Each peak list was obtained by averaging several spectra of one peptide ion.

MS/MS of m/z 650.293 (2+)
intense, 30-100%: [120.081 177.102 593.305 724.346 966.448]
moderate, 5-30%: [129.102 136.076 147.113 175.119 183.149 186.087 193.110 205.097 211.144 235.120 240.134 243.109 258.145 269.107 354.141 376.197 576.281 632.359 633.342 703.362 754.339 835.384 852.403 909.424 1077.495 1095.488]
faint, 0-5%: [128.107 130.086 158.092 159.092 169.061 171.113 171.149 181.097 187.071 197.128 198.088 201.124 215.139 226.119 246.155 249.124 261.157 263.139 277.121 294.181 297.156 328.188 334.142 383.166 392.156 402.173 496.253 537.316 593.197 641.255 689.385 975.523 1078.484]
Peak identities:
m/z 175.119: y1
m/z 383.166: y2
m/z 496.253: y3
m/z 593.305: y4
m/z 724.346: y5
m/z 852.403: y6
m/z 909.424: y7
m/z 966.448: y8
m/z 1095.488: y9
m/z 205.097: b2
m/z 334.142: b3
m/z 158.092: y1-NH3
m/z 576.281: y4-NH3
m/z 835.384: y6-NH3
m/z 177.102: a2
m/z 169.061: EG-H2O internal
m/z 183.149: PL-CO internal
m/z 186.087: GQ internal
m/z 187.071: EG internal
m/z 211.144: PL internal
m/z 243.109: GGQ internal
m/z 249.124: FE-CO internal
m/z 277.121: FE internal
m/z 120.081: immonium F
m/z 136.076: immonium Y
Potential peptides: {"GFEGGQMPLY[+44.9851]R": "99%"}
PTMs: nitration on Y10
Formula: C56H82N16O18S
Protein match: Large ribosomal subunit protein uL15 (rplO, P02413)
Position in protein: 49-59

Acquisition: Origin (species): Escherichia coli. The fragments were produced by HCD.